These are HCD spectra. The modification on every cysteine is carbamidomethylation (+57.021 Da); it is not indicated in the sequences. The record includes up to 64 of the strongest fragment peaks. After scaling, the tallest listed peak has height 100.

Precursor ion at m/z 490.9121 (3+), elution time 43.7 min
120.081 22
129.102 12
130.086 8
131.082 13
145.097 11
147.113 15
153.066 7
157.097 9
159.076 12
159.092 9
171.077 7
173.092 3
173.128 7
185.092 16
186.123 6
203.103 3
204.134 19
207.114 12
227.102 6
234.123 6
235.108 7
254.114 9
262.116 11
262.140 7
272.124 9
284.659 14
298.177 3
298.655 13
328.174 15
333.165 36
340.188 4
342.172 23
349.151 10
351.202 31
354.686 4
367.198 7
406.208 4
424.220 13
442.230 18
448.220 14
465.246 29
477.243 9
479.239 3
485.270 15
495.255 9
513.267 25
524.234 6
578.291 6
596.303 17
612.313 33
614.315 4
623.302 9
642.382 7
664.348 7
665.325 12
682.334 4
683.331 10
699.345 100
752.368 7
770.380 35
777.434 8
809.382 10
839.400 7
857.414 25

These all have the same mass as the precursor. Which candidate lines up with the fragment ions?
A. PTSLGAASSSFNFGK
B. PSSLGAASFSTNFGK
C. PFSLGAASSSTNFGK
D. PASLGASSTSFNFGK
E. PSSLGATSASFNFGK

E - PSSLGATSASFNFGK.

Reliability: 0.99
Ions assigned: 120.081: immonium F | 129.102: y1-18 | 130.086: y1-17 | 131.082: int. SA-28 | 145.097: int. AT-28 | 147.113: y1 | 157.097: a2 | 159.076: int. SA | 173.092: int. AT | 185.092: b2 | 186.123: y2-18 | 204.134: y2 | 207.114: int. SF-28 | 234.123: int. FN-28 | 235.108: int. SF | 254.114: b3-18 | 262.116: int. FN | 272.124: b3 | 349.151: int. SFN | 351.202: y3 | 367.198: b4-18 | 424.220: b5-18 | 442.230: b5 | 448.220: y4-17 | 465.246: y4 | 485.270: a6 | 495.255: b6-18 | 513.267: b6 | 596.303: b7-18 | 612.313: y5 | 614.315: b7 | 683.331: b8-18 | 699.345: y6 | 752.368: y7-18 | 770.380: y7 | 839.400: y8-18 | 857.414: y8